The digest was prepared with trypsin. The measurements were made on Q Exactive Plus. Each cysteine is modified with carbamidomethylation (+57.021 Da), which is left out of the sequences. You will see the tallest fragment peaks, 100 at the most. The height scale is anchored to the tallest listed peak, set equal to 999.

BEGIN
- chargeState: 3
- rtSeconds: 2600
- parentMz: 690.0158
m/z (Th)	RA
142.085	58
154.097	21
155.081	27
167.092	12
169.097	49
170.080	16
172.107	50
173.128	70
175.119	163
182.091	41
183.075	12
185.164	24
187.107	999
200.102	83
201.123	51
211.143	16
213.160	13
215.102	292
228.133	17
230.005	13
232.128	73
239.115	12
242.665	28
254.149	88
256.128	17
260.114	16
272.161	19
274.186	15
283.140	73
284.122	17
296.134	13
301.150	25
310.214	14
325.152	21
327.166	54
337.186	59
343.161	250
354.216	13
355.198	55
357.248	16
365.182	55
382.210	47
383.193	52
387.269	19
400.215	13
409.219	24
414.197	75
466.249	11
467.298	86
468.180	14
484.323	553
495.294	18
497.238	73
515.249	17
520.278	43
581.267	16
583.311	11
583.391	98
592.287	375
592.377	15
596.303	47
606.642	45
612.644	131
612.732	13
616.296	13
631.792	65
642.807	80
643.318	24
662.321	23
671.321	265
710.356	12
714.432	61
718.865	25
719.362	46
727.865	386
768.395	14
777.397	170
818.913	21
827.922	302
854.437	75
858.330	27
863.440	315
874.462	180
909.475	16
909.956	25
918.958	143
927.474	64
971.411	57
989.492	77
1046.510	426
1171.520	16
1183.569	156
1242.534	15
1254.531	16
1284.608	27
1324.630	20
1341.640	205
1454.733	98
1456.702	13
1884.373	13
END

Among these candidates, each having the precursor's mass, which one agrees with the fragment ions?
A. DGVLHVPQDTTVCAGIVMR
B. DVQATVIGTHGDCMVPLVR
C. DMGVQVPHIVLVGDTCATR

Best fit: B

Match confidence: secure
Interpreted peaks: QA-CO internal at 172.11; TV-CO internal at 173.13; y1 at 175.12; VI-CO internal at 185.16; a2 at 187.11; QA internal at 200.10; TV internal at 201.12; PL internal at 211.14; VI internal at 213.16; b2 at 215.10; VQ internal at 228.13; TH internal at 239.12; y4²⁺ at 242.67; ATV-H2O internal at 254.15; ATV internal at 272.16; y2 at 274.19; QAT-H2O internal at 283.14; GTH internal at 296.13; QAT internal at 301.15; VPL internal at 310.21; b3-H2O at 325.15; b3 at 343.16; y3 at 387.27; IGTH internal at 409.22; b4 at 414.20; y4-NH3 at 467.30; y4 at 484.32; b5-H2O at 497.24; b5 at 515.25; y5 at 583.39; y10²⁺ at 592.29; b6-H2O at 596.30; y11²⁺ at 642.81; y12-H2O²⁺ at 662.32; y12²⁺ at 671.32; y6 at 714.43; y13-H2O²⁺ at 718.87; y13²⁺ at 727.87; y14-H2O²⁺ at 768.40; y14²⁺ at 777.40; y15-H2O²⁺ at 818.91; y15²⁺ at 827.92; y16-H2O²⁺ at 854.44; y16²⁺ at 863.44; y7 at 874.46; y17-NH3²⁺ at 918.96; y17²⁺ at 927.47; y8 at 989.49; y9 at 1046.51; y10 at 1183.57; y11 at 1284.61; y12 at 1341.64; y13 at 1454.73